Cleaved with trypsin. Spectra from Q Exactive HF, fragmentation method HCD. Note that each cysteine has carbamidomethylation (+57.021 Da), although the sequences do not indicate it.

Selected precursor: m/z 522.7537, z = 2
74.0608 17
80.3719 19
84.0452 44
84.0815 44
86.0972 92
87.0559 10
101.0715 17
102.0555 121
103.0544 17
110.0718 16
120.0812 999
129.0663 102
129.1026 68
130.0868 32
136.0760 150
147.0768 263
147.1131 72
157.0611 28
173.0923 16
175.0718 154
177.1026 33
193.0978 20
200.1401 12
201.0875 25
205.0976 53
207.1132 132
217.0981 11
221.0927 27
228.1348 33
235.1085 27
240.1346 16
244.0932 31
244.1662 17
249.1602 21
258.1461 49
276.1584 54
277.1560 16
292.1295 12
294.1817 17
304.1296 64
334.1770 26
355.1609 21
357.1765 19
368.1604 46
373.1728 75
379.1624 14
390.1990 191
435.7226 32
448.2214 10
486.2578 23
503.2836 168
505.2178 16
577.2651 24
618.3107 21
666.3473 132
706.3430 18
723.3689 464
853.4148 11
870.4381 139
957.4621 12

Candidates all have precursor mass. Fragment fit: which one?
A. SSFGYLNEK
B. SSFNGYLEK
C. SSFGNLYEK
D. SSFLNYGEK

The answer is A.

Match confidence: almost certain, 99%
Peaks accounted for: 84.05 is E-H2O immonium, 84.08 is K-NH3 immonium, 86.10 is L/I immonium, 87.06 is N immonium, 102.06 is E immonium, 120.08 is F immonium, 129.10 is y1-H2O, 130.09 is y1-NH3, 136.08 is Y immonium, 147.08 is a2, 147.11 is y1, 157.06 is b2-H2O, 175.07 is b2, 177.10 is internal FG-CO, 193.10 is internal GY-CO, 200.14 is internal LN-CO, 205.10 is internal FG, 207.11 is internal SF-CO, 217.10 is internal SF-H2O, 221.09 is internal GY, 228.13 is internal LN, 235.11 is internal SF, 244.09 is internal NE, 249.16 is internal YL-CO, 258.15 is y2-H2O, 276.16 is y2, 277.16 is internal YL, 292.13 is internal SFG, 304.13 is b3-H2O, 334.18 is internal GYL, 357.18 is internal LNE, 368.16 is internal FGY, 373.17 is y3-NH3, 379.16 is b4, 390.20 is y3, 435.72 is y7(2+), 448.22 is internal GYLN, 486.26 is y4-NH3, 503.28 is y4, 666.35 is y5, 706.34 is y6-NH3, 723.37 is y6, 853.41 is y7-NH3, 870.44 is y7, 957.46 is y8